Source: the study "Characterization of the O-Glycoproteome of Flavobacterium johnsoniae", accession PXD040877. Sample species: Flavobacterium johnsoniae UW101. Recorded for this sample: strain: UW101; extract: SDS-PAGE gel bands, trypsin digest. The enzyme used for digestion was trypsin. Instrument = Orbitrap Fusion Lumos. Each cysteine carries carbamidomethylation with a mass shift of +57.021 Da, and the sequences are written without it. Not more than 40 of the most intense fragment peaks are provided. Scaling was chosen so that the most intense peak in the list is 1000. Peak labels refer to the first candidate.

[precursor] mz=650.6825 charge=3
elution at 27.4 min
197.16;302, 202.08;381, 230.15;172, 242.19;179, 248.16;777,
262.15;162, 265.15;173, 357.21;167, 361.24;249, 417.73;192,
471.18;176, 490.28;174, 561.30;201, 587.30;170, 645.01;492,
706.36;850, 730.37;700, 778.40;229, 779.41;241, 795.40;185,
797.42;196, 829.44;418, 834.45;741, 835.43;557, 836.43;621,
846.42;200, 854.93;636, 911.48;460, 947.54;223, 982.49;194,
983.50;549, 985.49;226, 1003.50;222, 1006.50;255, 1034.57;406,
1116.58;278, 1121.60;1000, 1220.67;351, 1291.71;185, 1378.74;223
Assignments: y10 (1121.60) | y6 (706.36) | y2 (248.16) | y7 (834.45) | b7 (730.37) | y16++ (854.93) | p-NH3+++ (645.01) | y17++ (911.48) | b8 (829.44) | y9 (1034.57) | y11 (1220.67) | b11 (1116.58) | y3 (361.24) | b10-H2O (985.49) | y8 (947.54) | y13 (1378.74) | b10 (1003.50) | y10++ (561.30) | y16-NH3++ (846.42) | y15++ (797.42) | y7++ (417.73) | b15++ (795.40) | y12 (1291.71) | b2 (242.19) | y4 (490.28) | y2-H2O (230.15) | b3 (357.21)
Call: KIDNTSAVSSLKSEEITK
How sure: very strong, 99%
Modified residues: none
Formula: C82H144N22O32
Intensity explained: 72%
Bond coverage: 14 of 17
Source protein: SusC-like TonB-dependent receptor (Fjoh_3525, A5FE36)
Position in protein: 113-130
Taxon: Flavobacterium johnsoniae
Stretches of unproven order: N4-T5, S13-E14, T17-K18